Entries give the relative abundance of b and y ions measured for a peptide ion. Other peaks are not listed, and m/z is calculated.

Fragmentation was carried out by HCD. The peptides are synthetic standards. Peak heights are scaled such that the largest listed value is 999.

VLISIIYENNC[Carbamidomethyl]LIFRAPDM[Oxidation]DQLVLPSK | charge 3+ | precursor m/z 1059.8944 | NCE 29
  331.1976 = 999 y3
  213.1598 = 722 b2
  1326.6616 = 574 y22^2
  1270.1196 = 504 y21^2
  413.2758 = 386 b4
  444.2816 = 384 y4
  326.2438 = 301 b3
  526.3599 = 253 b5
  1188.5880 = 250 y20^2
  1124.0667 = 223 y19^2
  1426.7197 = 165 y24^2
  816.9243 = 145 y14^2
  1046.5551 = 138 y9
  1258.6348 = 112 y11
  1383.2037 = 101 y23^2
  743.3901 = 95 y13^2
  784.4927 = 94 y7
  234.1448 = 76 y2
  147.1128 = 72 y1
  873.4664 = 71 y15^2

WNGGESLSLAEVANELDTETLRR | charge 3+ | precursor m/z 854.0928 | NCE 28
  1130.5745 = 999 y21^2
  908.9736 = 859 y16^2
  1009.0317 = 637 y18^2
  1187.5958 = 435 y22^2
  808.9156 = 400 y14^2
  965.5156 = 339 y17^2
  865.4576 = 304 y15^2
  301.1295 = 270 b2
  1102.0637 = 215 y20^2
  1073.5530 = 211 y19^2
  773.3970 = 124 y13^2
  775.4421 = 124 y6
  708.8757 = 84 y12^2
  358.1510 = 82 b3
  388.2247 = 82 y6^2
  1193.5797 = 75 b22^2
  659.3415 = 75 y11^2
  175.1190 = 66 y1
  544.2150 = 35 b5
  623.8229 = 26 y10^2
  415.1725 = 23 b4
  744.3311 = 17 b7
  631.2471 = 16 b6
  545.3518 = 9 y4

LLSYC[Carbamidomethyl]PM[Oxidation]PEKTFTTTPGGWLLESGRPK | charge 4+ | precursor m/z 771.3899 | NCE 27
  648.8566 = 999 y12^2
  227.1754 = 801 b2
  786.4468 = 613 y7
  673.3628 = 550 y6
  1296.7059 = 525 y12
  544.3202 = 386 y5
  899.5309 = 307 y8
  816.0860 = 224 y22^3
  699.3804 = 162 y13^2
  869.4296 = 153 y23^3
  244.1656 = 150 y2
  314.2074 = 149 b3
  1101.5813 = 146 y20^2
  952.7947 = 143 y25^3
  1223.6254 = 131 y22^2
  749.9042 = 126 y14^2
  457.2881 = 118 y4
  990.4894 = 100 y26^3
  147.1128 = 91 y1
  800.4281 = 89 y15^2
  1199.6531 = 88 y11
  393.7271 = 87 y7^2
  1142.6317 = 60 y10
  571.8195 = 56 y10^2
  1397.7535 = 52 y13
  543.3087 = 51 y9^2
  450.2691 = 43 y8^2
  659.3582 = 43 y18^3
  702.3724 = 35 y19^3
  272.6637 = 30 y5^2
  153.1009 = 25 y4^3

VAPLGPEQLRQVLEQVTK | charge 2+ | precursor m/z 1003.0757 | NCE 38
  248.1605 = 999 y2
  268.1656 = 692 b3
  918.0229 = 675 y16^2
  147.1128 = 380 y1
  347.2289 = 305 y3
  812.9545 = 236 y14^2
  1624.9017 = 228 y14
  475.2875 = 217 y4
  171.1128 = 197 b2
  604.3301 = 180 y5
  1567.8802 = 179 y13
  1530.8639 = 169 b14
  717.4141 = 151 y6
  784.4437 = 130 y13^2
  953.5414 = 105 y17^2
  1100.6422 = 95 y9
  1401.8213 = 90 b13
  1213.7263 = 90 y10
  1288.7372 = 89 b12
  438.2711 = 82 b5
  595.3380 = 78 b11^2
  1189.6688 = 76 b11
  1658.9225 = 74 b15
  735.9174 = 44 y12^2
  944.5411 = 42 y8
  1341.7849 = 39 y11
  816.4825 = 36 y7
  829.9648 = 35 b15^2
  1061.6102 = 30 b10
  765.9355 = 26 b14^2

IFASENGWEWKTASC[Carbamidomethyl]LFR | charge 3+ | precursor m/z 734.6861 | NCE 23
  971.4492 = 999 y16^2
  261.1598 = 287 b2
  935.9307 = 269 y15^2
  1044.9834 = 193 y17^2
  827.8934 = 97 y13^2
  892.4147 = 69 y14^2
  332.1969 = 63 b3
  682.3341 = 33 y5
  770.8719 = 32 y12^2
  854.4189 = 32 y7
  584.8002 = 24 y9^2
  649.3215 = 17 y10^2
  742.3612 = 16 y11^2
  753.3712 = 12 y6
  1168.5931 = 12 y9
  419.2289 = 11 b4
  595.3021 = 11 y4
  982.5139 = 10 y8
  175.1190 = 10 y1
  548.2715 = 9 b5
  719.3359 = 8 b7
  491.7606 = 8 y8^2
  1297.6357 = 7 y10
  1034.4578 = 6 b9
  662.3144 = 5 b6
  905.4152 = 5 b8
  322.1874 = 4 y2
  1483.7151 = 4 y11
  760.8621 = 4 b13^2

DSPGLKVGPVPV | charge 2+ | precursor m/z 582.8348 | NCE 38
  215.1390 = 999 y2
  357.1405 = 32 b4
  470.2245 = 21 b5
  697.3879 = 19 b7
  203.0663 = 16 b2
  754.4094 = 15 b8
  950.5306 = 12 b10
  695.4450 = 10 y7
  865.5505 = 8 y9
  962.6033 = 7 y10
  481.8053 = 6 y10^2
  598.3195 = 5 b6
  851.4622 = 4 b9
  314.2074 = 3 y3
  808.5291 = 3 y8
  567.3501 = 3 y6
  468.2816 = 3 y5
  300.1190 = 2 b3
  411.2602 = 2 y4
  118.0863 = 2 y1
  377.7083 = 1 b8^2
  404.7682 = 1 y8^2

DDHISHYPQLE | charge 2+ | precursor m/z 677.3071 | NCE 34
  368.1201 = 999 b3
  547.2385 = 829 b9^2
  868.3584 = 722 b7
  486.2558 = 581 y4
  705.2951 = 579 b6
  434.6828 = 511 b7^2
  481.2041 = 402 b4
  148.0604 = 399 y1
  261.1445 = 354 y2
  568.2361 = 311 b5
  483.2092 = 307 b8^2
  353.1512 = 182 b6^2
  1093.4697 = 136 b9
  649.3192 = 106 y5
  603.7805 = 61 b10^2
  873.4101 = 49 y7
  562.2802 = 48 y9^2
  986.4942 = 43 y8
  231.0612 = 26 b2
  786.3781 = 19 y6

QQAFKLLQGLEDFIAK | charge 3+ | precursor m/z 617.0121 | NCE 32
  892.4775 = 999 y8
  722.3719 = 824 y6
  218.1499 = 707 y2
  147.1128 = 376 y1
  478.3024 = 354 y4
  796.9560 = 340 y14^2
  1020.5360 = 336 y9
  593.3293 = 310 y5
  687.9032 = 308 y12^2
  1246.7042 = 197 y11
  835.4560 = 194 y7
  1133.6201 = 166 y10

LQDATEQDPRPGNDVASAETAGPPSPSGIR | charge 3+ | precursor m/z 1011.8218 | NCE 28
  1067.0378 = 999 y22^2
  867.4683 = 285 y9
  810.4468 = 207 y8
  242.1499 = 158 b2
  938.5054 = 149 y10
  1039.5531 = 149 y11
  405.7271 = 148 y8^2
  357.1768 = 116 b3
  1396.6577 = 106 y28^2
  1168.5957 = 86 y12
  713.3940 = 78 y7
  1303.6257 = 63 y26^2
  1239.6328 = 55 y13
  1326.6648 = 54 y14
  901.3898 = 45 b8
  175.1190 = 42 y1
  1253.1018 = 40 y25^2
  1339.1443 = 39 y27^2
  428.2140 = 33 b4
  1188.5806 = 27 y24^2
  1154.5437 = 26 b10
  940.4609 = 24 y20^2
  1496.7704 = 23 y16
  1209.5620 = 18 b24^2
  769.3475 = 16 b14^2
  658.3043 = 14 b6
  1636.7561 = 13 b15
  616.3413 = 12 y6
  1124.5513 = 11 y23^2
  854.4003 = 9 b16^2
  345.2245 = 8 y3

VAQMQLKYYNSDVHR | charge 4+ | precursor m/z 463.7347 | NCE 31
  175.1190 = 999 y1
  777.3801 = 973 y12^2
  613.3052 = 707 y5
  411.2463 = 688 y3
  591.2885 = 605 y9^2
  727.3482 = 547 y6
  171.1128 = 515 b2
  312.1779 = 472 y2
  526.2732 = 444 y4
  647.8306 = 437 y10^2
  890.4115 = 408 y7
  1053.4749 = 350 y8
  206.1268 = 243 y3^2
  711.8599 = 242 y11^2
  307.1562 = 143 y5^2
  445.7094 = 143 y7^2
  518.5892 = 118 y12^3
  299.1714 = 117 b3
  156.5926 = 96 y2^2
  584.9544 = 87 y14^3
  1181.5698 = 83 y9
  364.1777 = 82 y6^2

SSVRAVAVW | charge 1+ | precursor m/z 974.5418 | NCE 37
  430.2408 = 999 b4
  671.3835 = 611 b7
  770.4519 = 456 b8
  205.0972 = 262 y1
  600.3464 = 227 b6
  501.2780 = 211 b5
  701.4093 = 193 y6
  175.0713 = 170 b2
  274.1397 = 159 b3